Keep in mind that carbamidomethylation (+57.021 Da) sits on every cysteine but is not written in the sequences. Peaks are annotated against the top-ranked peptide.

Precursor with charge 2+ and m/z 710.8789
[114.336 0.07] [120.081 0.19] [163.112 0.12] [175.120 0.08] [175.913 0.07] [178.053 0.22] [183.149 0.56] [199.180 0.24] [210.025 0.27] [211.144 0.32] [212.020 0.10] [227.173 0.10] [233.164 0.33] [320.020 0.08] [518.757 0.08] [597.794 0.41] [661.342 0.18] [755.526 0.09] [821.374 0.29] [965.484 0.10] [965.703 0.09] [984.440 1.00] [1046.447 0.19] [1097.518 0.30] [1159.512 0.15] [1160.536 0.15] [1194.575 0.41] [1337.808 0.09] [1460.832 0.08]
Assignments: y1 (175.120), y5 (661.342), y6 (821.374), y7 (984.440), y8 (1097.518), y9 (1194.575), y9^2 (597.794), b2 (227.173), a2 (199.180), LP-28 internal (183.149), LP internal (211.144)
Sequences that fit: {"LLPLYCNCVLR": "high, 99%"}
PTMs: only the fixed ones; Formula: C63H105N17O16S2; Calculated mass: 1419.7367 Da; Error: +4.6 ppm; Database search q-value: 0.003; Observed mass: 1419.743 Da; Order not shown by the fragments: N7-L10

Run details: Digestion of the proteins employed trypsin. Spectra were acquired by HCD fragmentation; the instrument was Q Exactive.